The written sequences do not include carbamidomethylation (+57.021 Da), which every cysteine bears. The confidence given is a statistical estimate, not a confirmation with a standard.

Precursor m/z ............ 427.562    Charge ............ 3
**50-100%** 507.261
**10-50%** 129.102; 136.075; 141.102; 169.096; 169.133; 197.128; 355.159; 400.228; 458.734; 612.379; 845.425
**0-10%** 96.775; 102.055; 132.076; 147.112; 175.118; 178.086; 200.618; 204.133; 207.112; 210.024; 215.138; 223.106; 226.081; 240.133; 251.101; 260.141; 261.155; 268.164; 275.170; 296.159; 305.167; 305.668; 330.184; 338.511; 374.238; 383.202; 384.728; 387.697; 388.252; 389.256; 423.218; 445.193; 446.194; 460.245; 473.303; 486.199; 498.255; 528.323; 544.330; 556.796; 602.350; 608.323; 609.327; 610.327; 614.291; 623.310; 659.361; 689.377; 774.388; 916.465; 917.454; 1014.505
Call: APVPAADMKPGAR
Chance of being right: 99%
Molecular formula: C55H93N17O16S; Theoretical neutral mass: 1279.6707 Da; Backbone bonds with an ion: 9 of 12; Precursor neutral mass: 1279.664 Da; Order not fixed by the main ion series: A1-P2, P10-A12
Fragment matches:
175.118: y1 +R
400.228: y4 +PGA
200.618: y4++
528.323: y5 +K
659.361: y6 +M
330.184: y6++
774.388: y7 +D
387.697: y7++
845.425: y8 +A
423.218: y8++
916.465: y9 +A
458.734: y9++
507.261: y10++ +P
338.511: y10+++
556.796: y11++ +V
169.096: b2 +AP
268.164: b3 +V
383.202: y4-NH3
498.255: y10-H2O++
141.102: a2
169.133: int(PV-CO)
197.128: int(PV)
240.133: int(PAA)
260.141: int(MK)
355.159: int(PAAD)
486.199: int(PAADM)
614.291: int(PAADMK)

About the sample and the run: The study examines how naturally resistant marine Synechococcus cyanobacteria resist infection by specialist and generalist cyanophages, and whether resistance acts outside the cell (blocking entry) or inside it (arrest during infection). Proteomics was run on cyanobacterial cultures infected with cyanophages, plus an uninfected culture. Sample conditions: organism: Synechococcus; treatment: cyanophage infection. Proteolysis was carried out with trypsin. The peptide ions were fragmented by HCD; the mass spectrometer was Q Exactive.